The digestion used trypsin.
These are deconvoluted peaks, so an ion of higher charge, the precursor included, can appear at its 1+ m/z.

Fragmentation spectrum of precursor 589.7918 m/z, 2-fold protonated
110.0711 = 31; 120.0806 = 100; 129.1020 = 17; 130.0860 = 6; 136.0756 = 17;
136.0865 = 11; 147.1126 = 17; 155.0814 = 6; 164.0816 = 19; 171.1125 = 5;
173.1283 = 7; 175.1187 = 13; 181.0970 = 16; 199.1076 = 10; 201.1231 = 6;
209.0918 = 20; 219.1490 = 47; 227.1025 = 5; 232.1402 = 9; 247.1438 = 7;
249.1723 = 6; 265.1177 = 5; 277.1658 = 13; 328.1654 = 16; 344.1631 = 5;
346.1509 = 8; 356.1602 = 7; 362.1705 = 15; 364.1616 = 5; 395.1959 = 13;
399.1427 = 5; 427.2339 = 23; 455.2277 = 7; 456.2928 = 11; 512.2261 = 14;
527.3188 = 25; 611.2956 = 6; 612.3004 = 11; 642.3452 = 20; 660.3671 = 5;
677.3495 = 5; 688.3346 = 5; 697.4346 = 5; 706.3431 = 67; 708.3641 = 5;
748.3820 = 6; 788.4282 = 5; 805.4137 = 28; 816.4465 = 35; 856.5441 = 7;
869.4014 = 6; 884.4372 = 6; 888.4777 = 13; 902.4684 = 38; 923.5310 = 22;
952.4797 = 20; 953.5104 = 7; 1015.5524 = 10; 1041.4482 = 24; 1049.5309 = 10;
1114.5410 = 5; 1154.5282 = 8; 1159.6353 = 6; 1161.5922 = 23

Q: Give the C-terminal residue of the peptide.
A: K, that is, lysine.

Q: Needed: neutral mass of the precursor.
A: From (m/z − 1.00728) × 2 we get 1177.569 Da.

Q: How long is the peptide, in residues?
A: It has 10 residues.

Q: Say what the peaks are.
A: y_1 +K 147.1126, y_3 +M(ox)T 395.1959, y_6 +DPV 706.3431, y_7 +V 805.4137, y_8 +F 952.4797, y_9 +P 1049.5309, b_2 +EP 227.1025, y_1-H2O 129.1020, y_1-NH3 130.0860, y_5-CH4SO 527.3188, y_6-CH4SO 642.3452, y_6-H2O 688.3346, y_8-CH4SO 888.4777, b_2-H2O 209.0918, b_3-H2O 356.1602, b_4-H2O 455.2277, a_2 199.1076, internal-PVM(ox) 344.1631, internal-FVD 362.1705, imm. F 120.0806

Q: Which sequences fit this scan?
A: EPFVDPVM(ox)TK, very strong

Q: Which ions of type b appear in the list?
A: b2.

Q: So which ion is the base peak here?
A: That peak, m/z 120.0806, is imm. F: the immonium ion of phenylalanine.

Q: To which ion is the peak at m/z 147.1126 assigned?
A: m/z: 147.1126 | Ion: y_1 | Description: the last residue (K), charge 1+

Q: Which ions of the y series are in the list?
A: y1, y3, y6, y7, y8 and y9.